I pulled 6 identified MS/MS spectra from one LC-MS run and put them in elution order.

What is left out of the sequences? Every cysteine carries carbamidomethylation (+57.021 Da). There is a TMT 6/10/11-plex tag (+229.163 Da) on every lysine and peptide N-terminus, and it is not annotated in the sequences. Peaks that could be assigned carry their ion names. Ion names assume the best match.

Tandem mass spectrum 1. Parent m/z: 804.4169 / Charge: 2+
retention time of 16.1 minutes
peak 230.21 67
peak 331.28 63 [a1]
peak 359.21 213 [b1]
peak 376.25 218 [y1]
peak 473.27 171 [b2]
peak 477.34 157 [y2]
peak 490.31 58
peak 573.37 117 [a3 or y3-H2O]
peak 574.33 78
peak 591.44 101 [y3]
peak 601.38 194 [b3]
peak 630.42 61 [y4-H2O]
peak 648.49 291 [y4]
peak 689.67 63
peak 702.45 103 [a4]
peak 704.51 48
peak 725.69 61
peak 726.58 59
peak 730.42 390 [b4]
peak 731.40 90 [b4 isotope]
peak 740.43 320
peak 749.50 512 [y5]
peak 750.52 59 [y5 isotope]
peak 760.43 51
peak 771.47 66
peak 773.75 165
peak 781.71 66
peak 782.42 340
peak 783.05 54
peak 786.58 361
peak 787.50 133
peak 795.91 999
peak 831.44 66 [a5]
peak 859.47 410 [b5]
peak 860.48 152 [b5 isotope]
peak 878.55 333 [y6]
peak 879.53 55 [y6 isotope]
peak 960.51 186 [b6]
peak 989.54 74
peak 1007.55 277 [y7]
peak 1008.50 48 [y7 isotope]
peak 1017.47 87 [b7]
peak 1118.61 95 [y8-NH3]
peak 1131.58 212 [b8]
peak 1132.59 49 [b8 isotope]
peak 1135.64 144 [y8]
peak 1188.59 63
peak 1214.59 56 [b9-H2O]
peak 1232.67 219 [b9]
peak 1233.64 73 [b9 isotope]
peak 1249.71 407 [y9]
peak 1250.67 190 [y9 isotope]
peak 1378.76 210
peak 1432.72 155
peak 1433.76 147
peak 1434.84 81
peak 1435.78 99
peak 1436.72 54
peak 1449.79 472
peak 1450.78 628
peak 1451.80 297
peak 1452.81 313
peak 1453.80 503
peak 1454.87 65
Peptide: ENQEETGNTK
Confidence: very high
Monoisotopic mass: 1606.8204 Da | Precursor mass error: -0.7 ppm | Matched intensity: 49% | Residues whose order the peaks leave open: none

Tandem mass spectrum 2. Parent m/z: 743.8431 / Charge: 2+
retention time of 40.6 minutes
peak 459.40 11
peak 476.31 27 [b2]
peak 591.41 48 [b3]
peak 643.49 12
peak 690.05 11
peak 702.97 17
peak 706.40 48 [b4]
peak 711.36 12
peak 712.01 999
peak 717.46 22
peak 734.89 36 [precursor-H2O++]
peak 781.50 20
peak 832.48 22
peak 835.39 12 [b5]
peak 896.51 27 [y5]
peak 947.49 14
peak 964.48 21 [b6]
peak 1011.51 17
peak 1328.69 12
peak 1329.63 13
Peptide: MDDDEEM[Oxidation]K
Confidence: high
Monoisotopic mass: 1485.6733 Da | Precursor mass error: -1.1 ppm | Matched intensity: 16% | Residues whose order the peaks leave open: M1-D2, M7-K8

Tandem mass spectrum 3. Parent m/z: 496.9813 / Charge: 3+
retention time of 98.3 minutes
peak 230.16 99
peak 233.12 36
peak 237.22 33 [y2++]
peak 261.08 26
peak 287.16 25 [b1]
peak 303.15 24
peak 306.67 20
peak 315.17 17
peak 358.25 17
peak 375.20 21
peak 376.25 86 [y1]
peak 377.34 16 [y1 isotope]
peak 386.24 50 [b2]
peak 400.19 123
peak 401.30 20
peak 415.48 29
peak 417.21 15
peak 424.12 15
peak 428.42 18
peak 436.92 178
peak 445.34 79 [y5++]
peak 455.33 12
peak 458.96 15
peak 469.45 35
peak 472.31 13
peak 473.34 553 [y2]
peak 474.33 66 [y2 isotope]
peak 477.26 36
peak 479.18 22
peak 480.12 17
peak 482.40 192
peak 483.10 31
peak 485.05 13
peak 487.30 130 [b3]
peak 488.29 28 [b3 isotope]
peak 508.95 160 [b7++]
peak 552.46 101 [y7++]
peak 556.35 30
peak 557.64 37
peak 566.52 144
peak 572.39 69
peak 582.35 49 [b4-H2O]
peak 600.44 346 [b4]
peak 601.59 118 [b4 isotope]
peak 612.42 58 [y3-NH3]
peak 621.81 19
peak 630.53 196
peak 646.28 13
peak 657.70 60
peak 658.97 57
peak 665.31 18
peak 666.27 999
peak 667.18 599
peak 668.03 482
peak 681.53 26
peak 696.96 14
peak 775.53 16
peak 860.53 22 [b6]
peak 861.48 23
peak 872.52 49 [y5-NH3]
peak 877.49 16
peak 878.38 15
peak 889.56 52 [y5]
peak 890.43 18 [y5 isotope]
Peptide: GVTIPYRPK
Confidence: high
Other candidates: QDVSKPK (very low)
Different peptides fit this precursor.
Monoisotopic mass: 1487.9230 Da | Precursor mass error: -0.6 ppm | Matched intensity: 34% | Residues whose order the peaks leave open: P5-Y6

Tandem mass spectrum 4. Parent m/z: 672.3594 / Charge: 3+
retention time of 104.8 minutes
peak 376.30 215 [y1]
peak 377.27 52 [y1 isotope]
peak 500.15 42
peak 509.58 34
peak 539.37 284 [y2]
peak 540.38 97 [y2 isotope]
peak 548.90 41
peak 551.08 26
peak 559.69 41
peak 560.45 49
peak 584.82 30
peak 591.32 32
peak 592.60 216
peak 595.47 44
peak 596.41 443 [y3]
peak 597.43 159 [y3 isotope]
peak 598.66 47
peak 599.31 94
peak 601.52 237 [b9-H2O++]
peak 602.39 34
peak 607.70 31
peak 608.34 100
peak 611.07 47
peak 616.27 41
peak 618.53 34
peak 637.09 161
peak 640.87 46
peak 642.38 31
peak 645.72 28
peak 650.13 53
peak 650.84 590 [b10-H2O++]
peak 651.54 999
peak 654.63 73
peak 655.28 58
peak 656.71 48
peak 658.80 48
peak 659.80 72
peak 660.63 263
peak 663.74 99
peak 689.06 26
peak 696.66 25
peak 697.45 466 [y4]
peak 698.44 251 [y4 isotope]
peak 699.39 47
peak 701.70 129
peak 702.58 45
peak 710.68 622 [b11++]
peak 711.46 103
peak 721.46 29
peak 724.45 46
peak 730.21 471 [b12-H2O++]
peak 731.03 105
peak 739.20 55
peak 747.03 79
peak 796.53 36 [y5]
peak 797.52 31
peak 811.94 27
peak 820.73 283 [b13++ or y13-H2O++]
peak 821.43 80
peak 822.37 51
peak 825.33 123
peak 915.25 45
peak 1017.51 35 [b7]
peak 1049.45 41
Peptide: QNGQCSLTTVTGYK
Confidence: high
Monoisotopic mass: 2014.0559 Da | Precursor mass error: +0.2 ppm | Matched intensity: 51% | Residues whose order the peaks leave open: Q1-L7

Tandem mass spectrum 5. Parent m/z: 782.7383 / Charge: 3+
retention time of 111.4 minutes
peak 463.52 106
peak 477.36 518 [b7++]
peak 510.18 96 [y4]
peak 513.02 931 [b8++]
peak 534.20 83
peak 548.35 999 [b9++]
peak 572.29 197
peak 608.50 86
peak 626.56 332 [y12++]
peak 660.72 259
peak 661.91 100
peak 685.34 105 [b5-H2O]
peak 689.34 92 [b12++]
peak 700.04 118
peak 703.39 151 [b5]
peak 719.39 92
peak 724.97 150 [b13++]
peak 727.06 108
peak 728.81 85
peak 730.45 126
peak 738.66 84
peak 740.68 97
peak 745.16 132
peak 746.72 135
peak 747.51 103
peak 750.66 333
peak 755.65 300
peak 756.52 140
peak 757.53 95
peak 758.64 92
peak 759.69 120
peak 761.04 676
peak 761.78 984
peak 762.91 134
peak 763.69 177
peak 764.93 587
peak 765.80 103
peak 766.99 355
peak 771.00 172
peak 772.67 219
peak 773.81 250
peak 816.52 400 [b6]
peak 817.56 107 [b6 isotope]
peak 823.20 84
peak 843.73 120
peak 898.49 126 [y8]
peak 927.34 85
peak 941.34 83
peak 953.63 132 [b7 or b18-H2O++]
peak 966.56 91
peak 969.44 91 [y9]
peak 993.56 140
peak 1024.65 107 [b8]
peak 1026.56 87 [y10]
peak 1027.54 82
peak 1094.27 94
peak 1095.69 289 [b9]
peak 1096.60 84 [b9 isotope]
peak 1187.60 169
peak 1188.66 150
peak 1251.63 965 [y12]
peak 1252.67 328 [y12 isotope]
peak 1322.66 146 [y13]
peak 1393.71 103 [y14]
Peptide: AEATTLHAAPQGAAM[Oxidation]AVSTFR
Confidence: high
Monoisotopic mass: 2345.2001 Da | Precursor mass error: -3.0 ppm | Matched intensity: 45% | Residues whose order the peaks leave open: A1-T5, P10-Q11, A14-V17, S18-R21

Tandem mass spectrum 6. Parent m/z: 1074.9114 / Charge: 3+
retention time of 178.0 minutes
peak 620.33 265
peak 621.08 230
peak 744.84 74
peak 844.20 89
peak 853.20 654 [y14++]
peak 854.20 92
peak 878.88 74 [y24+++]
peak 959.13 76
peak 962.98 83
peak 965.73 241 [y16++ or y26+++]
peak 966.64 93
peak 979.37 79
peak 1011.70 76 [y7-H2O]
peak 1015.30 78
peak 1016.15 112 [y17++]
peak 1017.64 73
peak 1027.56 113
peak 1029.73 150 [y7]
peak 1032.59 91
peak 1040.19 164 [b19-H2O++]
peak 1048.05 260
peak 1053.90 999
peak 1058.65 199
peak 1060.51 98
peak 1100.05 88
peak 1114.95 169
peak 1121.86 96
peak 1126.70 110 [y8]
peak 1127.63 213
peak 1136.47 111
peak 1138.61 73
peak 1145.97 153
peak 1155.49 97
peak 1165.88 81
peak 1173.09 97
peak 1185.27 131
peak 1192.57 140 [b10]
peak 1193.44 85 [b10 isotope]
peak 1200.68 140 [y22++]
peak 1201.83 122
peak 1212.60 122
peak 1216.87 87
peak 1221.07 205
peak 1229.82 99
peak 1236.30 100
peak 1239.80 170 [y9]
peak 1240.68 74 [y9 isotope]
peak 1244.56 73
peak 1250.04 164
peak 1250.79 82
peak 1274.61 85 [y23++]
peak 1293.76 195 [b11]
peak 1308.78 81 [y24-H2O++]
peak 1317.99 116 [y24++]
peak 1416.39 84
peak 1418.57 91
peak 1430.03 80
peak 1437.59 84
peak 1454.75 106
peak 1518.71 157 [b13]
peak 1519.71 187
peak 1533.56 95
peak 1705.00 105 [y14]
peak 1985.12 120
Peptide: VM[Oxidation]LSFGPSGATPQPPGVDLPSPSRPEK
Confidence: high
Monoisotopic mass: 3221.7160 Da | Precursor mass error: -1.1 ppm | Matched intensity: 32% | Residues whose order the peaks leave open: V1-L3, G6-A10, P12-Q13, P14-D18, S21-K27

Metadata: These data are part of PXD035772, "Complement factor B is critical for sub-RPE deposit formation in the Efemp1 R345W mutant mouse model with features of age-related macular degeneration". Taxonomy: Mus musculus. The study tests whether alternative complement pathway factor B (Cfb) is needed for sub-RPE deposit formation in Efemp1 R345W knock-in mice, a model with features of age-related macular degeneration. Eye proteomes from aged mice of different genotypes were compared by TMT11 multiplexed quantitative proteomics. All runs are fractions of one pooled labelled sample. Digestion of the proteins employed trypsin. The instrument in this experiment was Orbitrap Fusion Lumos; ions were fragmented by CID. Expect fragment mass errors of up to 0.5 m/z.